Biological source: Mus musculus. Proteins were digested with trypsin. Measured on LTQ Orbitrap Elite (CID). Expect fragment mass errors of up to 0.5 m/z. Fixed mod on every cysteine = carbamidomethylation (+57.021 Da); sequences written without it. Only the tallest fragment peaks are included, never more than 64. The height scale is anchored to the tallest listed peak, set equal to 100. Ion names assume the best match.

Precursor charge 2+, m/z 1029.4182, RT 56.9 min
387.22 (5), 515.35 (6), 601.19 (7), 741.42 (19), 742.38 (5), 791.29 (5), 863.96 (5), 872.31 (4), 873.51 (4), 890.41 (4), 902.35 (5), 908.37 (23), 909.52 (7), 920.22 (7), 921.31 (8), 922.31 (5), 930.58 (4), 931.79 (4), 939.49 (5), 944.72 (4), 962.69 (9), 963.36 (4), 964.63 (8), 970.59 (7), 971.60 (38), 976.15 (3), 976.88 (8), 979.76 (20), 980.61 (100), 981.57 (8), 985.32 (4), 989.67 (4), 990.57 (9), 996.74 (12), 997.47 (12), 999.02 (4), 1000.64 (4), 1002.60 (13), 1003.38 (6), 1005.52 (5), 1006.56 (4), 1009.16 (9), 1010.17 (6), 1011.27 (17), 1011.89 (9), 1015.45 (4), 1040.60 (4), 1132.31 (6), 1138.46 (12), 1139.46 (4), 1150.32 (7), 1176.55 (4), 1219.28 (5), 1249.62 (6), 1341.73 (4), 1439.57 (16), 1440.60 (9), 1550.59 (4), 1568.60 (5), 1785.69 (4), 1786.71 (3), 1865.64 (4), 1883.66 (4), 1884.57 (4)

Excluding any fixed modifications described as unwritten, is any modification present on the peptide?
Yes, it bears phosphorylation on S12.

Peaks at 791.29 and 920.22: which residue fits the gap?
Difference 128.93, in line with glutamate (E) (residue mass 129.04).

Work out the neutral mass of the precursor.
M = (m/z − 1.00728) × 2 = 2056.822 Da.

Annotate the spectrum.
y3 +LVR 387.22 | y4 +Q 515.35 | y6 +PE 741.42 | y7 +S(+79.97) 908.37 | y9 +TE 1138.46 | y12 +GDE 1439.57 | y13 +E 1568.60 | y15²⁺ +SA 863.96 | y16²⁺ +D 921.31 | b8 791.29 | b9 +E 920.22 | b11 +TE 1150.32 | b17 1883.66 | y7-H2O 890.41 | y8-H3PO4 939.49 | y9-H3PO4 1040.60 | y10-H2O 1249.62 | y12-H3PO4 1341.73 | y13-H2O 1550.59 | y16-H3PO4²⁺ 872.31 | b6-H2O 601.19 | b9-H2O 902.35 | b11-H2O 1132.31 | b12-H3PO4 1219.28 | b17-H3PO4 1785.69 | b17-H2O 1865.64 | p-H3PO4²⁺ 980.61 | y6+i 742.38 | y7+i 909.52 | y9+i 1139.46 | y12+i 1440.60 | b17-H3PO4+i 1786.71 | b17+i 1884.57

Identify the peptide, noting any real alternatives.
ESDSAEGDETES(+79.97)PEQLVR (0.99)

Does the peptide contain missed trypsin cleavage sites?
No, none.

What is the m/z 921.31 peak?
Assignment for m/z 921.31: y16²⁺, i.e. the last 16 residues (DSAEGDETESPEQLVR), charge 2+.

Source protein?
DENN domain-containing protein 1A (Dennd1a, Q8K382), residues 535 to 552; number of other genes with the same peptide: 1.

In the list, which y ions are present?
y3, y4, y6, y7, y9, y12, y13, y15 and y16.